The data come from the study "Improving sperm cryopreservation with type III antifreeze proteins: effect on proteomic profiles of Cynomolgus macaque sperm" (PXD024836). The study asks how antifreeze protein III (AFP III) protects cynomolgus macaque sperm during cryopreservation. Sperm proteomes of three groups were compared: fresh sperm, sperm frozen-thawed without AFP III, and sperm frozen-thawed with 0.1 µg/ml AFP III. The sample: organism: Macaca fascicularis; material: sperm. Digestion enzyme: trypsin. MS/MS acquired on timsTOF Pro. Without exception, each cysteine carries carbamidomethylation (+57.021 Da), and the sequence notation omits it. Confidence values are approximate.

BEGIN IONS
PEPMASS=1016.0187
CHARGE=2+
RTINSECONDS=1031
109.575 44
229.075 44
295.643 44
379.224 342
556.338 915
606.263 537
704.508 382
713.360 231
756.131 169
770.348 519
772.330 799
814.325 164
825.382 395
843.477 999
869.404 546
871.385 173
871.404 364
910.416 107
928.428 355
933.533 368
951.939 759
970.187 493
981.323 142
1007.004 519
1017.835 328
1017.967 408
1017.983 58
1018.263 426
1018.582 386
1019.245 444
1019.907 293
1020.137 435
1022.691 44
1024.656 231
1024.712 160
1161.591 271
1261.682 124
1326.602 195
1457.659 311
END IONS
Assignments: 556.338: y5; 843.477: y8; 1261.682: y12; 770.348: b7; 871.404: b8; 928.428: b9; 910.416: b9-H2O; 1457.659: b14-H2O; 1007.004: prec-H2O 2+
Best candidate: VPVEESETGPYSSIPSKPK
Est. probability: 90%
Modified residues: none
Backbone bonds with an ion: 5 of 18
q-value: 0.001
Measured neutral mass: 2030.023 Da
Order not shown by the fragments: V1-E7, P10-Y11, S12-I14, P15-K19